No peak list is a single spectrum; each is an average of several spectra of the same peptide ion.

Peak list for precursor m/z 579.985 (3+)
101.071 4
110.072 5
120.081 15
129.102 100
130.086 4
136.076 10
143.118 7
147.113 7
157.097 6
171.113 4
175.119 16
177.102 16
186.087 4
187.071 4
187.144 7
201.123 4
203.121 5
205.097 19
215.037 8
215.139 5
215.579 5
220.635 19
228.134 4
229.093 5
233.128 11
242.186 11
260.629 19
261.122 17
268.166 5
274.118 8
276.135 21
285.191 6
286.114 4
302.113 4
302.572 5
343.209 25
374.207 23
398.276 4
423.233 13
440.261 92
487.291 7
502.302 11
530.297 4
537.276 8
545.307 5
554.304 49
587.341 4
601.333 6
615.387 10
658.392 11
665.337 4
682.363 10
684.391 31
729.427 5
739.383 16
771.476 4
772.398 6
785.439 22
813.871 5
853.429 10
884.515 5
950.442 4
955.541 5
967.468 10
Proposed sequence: [+43.0058]-IKPYLLNNGQNPPAR
Probability correct: 0.85
Also possible: IK[+43.0058]PYLLNNGQNPPAR (0.15)
These differ only in where the modification sits.
Mods: carbamylation on the N-terminus | Formula: C77H124N24O22 | Calculated mass: 1736.9322 Da | Share of listed intensity explained: 64% | Bonds covered: 12 of 14 | Taxon: Escherichia coli | Residues whose order the peaks leave open: P3-Y4, P13-A14
What each peak is (best match):
101.071 4 Q immonium
110.072 5 none
120.081 15 none
129.102 100 a1
130.086 4 none
136.076 10 Y immonium
143.118 7 none
147.113 7 none
157.097 6 b1
171.113 4 none
175.119 16 y1
177.102 16 none
186.087 4 internal-GQ
187.071 4 none
187.144 7 none
201.123 4 none
203.121 5 none
205.097 19 none
215.037 8 none
215.139 5 none
215.579 5 none
220.635 19 y4(2+)
228.134 4 internal-LN
229.093 5 internal-NN
233.128 11 internal-PY-CO
242.186 11 none
260.629 19 none
261.122 17 internal-PY
268.166 5 b2-NH3
274.118 8 none
276.135 21 none
285.191 6 b2
286.114 4 internal-NNG
302.113 4 none
302.572 5 none
343.209 25 y3
374.207 23 internal-PYL
398.276 4 none
423.233 13 y4-NH3
440.261 92 y4
487.291 7 internal-PYLL
502.302 11 internal-KPYL
530.297 4 none
537.276 8 y5-NH3
545.307 5 b4
554.304 49 y5
587.341 4 none
601.333 6 internal-PYLLN
615.387 10 none
658.392 11 b5
665.337 4 y6-NH3
682.363 10 y6
684.391 31 none
729.427 5 none
739.383 16 y7
771.476 4 b6
772.398 6 none
785.439 22 none
813.871 5 none
853.429 10 y8
884.515 5 none
950.442 4 y9-NH3
955.541 5 none
967.468 10 y9

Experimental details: The sample is from Escherichia coli. Acquired with HCD fragmentation.